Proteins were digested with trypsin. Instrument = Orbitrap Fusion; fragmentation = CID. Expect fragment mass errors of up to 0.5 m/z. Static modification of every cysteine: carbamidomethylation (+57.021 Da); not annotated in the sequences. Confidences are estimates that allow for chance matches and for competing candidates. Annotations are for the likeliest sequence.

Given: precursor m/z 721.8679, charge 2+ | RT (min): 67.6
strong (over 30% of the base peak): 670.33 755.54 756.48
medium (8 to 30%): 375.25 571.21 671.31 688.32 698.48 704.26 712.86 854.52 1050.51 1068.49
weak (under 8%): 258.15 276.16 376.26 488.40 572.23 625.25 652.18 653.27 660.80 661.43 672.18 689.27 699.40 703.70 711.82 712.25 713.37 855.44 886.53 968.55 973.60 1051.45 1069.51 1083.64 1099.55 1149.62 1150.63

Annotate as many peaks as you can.
276.16 is y2, 375.25 is y3, 488.40 is y4, 698.48 is y6, 755.54 is y7, 854.52 is y8, 968.55 is y9, 1083.64 is y10, 688.32 is b6, 1068.49 is b10, 258.15 is y2-H2O, 571.21 is b5-H2O, 670.33 is b6-H2O, 1050.51 is b10-H2O, 1149.62 is b11-H2O, 712.86 is prec-H2O++, 376.26 is y3 13C, 689.27 is b6 13C, 699.40 is y6 13C, 756.48 is y7 13C, 855.44 is y8 13C, 1069.51 is b10 13C

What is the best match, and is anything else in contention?
ETEDNVGPLIVEK (near certain)